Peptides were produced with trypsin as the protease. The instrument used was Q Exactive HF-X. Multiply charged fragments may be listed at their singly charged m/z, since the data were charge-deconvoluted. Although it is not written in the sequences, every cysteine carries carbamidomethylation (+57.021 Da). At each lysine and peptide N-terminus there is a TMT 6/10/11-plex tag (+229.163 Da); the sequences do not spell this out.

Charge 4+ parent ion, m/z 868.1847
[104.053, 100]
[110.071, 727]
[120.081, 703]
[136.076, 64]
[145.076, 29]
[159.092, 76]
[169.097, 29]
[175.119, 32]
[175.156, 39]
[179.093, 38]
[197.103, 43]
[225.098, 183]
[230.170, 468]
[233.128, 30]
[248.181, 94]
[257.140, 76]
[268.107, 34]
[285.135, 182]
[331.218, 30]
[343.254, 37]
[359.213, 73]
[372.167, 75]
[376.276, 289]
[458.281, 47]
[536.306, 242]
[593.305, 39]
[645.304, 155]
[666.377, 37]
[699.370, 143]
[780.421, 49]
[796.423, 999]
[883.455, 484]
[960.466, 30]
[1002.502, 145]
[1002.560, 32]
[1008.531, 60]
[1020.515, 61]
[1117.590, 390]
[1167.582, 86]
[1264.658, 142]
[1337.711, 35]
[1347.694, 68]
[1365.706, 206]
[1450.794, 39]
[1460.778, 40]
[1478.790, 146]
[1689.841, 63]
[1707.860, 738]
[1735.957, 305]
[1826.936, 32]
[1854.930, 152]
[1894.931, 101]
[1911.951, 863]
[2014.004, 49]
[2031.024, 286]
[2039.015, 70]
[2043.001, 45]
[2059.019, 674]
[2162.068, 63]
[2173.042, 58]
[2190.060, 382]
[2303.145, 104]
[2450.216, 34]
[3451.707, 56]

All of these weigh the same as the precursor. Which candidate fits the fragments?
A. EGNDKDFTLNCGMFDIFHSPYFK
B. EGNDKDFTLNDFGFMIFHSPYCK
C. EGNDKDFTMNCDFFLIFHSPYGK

Answer: B
Tally of matched b and y ions: 8 for A, 21 for B and 7 for C.

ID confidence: high, 99%
Fragment ions: Imm-M = 104.053; Imm-H = 110.071; Imm-F = 120.081; Imm-Y = 136.076; int(HS-28) = 197.103; int(HS) = 225.098; whole tag = 230.170; int(FH-28) = 257.140; int(FH) = 285.135; a1 = 331.218; b1 = 359.213; int(FHS) = 372.167; y1 = 376.276; y2 = 536.306; b4 = 645.304; y3 = 699.370; y4 = 796.423; y5 = 883.455; y6-18 = 1002.502; b5 = 1002.560; y6 = 1020.515; b6 = 1117.590; y7 = 1167.582; b7 = 1264.658; a8 = 1337.711; b8-18 = 1347.694; b8 = 1365.706; a9 = 1450.794; b9-18 = 1460.778; b9 = 1478.790; b11-18 = 1689.841; b11 = 1707.860; a12 = 1826.936; b12 = 1854.930; b13-17 = 1894.931; b13 = 1911.951; a14 = 2031.024; b14 = 2059.019; a15 = 2162.068; b15-17 = 2173.042; b15 = 2190.060; b16 = 2303.145; b17 = 2450.216